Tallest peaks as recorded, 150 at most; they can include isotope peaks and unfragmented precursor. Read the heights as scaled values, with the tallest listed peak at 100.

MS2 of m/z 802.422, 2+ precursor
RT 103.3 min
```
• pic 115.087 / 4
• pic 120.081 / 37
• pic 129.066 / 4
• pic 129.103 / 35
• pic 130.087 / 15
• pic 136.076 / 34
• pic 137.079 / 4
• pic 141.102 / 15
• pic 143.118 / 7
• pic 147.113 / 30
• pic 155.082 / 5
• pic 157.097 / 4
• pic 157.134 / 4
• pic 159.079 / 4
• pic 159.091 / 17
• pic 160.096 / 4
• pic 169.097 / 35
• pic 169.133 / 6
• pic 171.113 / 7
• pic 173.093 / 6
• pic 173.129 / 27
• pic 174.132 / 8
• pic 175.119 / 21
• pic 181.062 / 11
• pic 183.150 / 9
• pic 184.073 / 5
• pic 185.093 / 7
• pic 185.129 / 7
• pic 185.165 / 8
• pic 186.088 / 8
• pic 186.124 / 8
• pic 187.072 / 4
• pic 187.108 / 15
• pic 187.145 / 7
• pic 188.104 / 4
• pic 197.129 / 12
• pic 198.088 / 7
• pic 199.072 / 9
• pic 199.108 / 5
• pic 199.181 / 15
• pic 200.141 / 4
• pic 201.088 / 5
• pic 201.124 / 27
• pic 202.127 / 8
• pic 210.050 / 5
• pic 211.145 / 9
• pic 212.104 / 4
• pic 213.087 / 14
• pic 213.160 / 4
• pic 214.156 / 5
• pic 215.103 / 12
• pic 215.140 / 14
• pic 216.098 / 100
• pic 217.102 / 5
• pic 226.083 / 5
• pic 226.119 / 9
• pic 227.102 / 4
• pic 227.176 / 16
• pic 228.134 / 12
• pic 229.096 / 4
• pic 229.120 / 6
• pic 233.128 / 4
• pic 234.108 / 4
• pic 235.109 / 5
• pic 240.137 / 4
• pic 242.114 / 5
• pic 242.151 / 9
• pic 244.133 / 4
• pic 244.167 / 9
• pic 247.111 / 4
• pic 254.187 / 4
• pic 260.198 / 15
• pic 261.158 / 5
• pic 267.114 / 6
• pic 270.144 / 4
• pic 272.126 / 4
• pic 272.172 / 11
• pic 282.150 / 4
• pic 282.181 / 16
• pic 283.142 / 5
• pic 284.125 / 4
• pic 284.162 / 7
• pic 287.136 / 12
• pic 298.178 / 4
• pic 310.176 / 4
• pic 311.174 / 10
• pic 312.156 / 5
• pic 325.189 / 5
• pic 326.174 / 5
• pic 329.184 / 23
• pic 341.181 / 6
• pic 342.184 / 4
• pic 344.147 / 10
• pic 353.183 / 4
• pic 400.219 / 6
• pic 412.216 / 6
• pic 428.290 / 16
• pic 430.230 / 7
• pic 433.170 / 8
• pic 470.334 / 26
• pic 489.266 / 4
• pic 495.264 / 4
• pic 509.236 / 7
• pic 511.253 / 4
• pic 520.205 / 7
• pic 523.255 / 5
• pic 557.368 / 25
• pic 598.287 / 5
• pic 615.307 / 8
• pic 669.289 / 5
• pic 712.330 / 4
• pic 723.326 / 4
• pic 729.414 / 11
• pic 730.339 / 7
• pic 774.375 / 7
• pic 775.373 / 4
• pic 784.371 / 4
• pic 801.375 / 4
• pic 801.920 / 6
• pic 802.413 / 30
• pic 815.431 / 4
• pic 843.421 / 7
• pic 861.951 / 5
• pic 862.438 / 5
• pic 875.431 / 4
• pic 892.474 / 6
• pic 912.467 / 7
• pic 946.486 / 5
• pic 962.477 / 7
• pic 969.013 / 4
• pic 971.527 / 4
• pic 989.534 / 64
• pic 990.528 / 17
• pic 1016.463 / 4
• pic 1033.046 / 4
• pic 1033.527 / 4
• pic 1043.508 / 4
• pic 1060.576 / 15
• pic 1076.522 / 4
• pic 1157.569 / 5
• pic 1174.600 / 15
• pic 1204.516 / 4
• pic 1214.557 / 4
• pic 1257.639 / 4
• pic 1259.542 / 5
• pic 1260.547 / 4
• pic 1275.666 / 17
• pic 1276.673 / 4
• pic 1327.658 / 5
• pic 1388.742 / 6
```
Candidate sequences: {"SQLTNAPYGDSPLLK": 0.99}
Chemical formula: C71H114N18O24 | Intensity explained: 39% | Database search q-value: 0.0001 | Protein: Nuclear pore complex protein Nup98-Nup96 (npp-10, G5EEH9) | Protein positions: 518-532 | Organism: Caenorhabditis elegans | Precursor neutral mass: 1602.829 Da | Stretches of unproven order: S1-Q2, G9-D10, P12-L13
Fragment annotation: 129.103 -> y1-H2O; 130.087 -> y1-NH3; 136.076 -> imm(Y); 137.079 -> imm(Y) 13C; 147.113 -> y1; 188.104 -> a2; 198.088 -> b2-H2O; 199.072 -> b2-NH3; 216.098 -> b2; 217.102 -> b2 13C; 260.198 -> y2; 283.142 -> internal NAP; 287.136 -> internal TNA; 298.178 -> internal SPL; 311.174 -> b3-H2O; 312.156 -> b3-NH3; 329.184 -> b3; 400.219 -> internal LTNA; 412.216 -> b4-H2O; 430.230 -> b4; 433.170 -> internal PYGD; 470.334 -> y4; 495.264 -> y9++; 520.205 -> internal PYGDS; 557.368 -> y5; 598.287 -> b6-NH3; 615.307 -> b6; 729.414 -> y7; 875.431 -> b8; 892.474 -> y8; 971.527 -> y9-H2O; 989.534 -> y9; 1060.576 -> y10; 1174.600 -> y11; 1257.639 -> y12-H2O; 1275.666 -> y12; 1276.673 -> y12 13C; 1388.742 -> y13

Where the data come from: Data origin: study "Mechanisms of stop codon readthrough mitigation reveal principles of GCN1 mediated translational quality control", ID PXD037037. The study covers Caenorhabditis elegans and Homo sapiens. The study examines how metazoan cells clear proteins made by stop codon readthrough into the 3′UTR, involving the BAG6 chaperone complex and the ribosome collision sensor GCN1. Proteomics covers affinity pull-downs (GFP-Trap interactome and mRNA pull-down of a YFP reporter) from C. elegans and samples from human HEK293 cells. enzyme=trypsin. The instrument in this experiment was Q Exactive HF; ions were fragmented by HCD.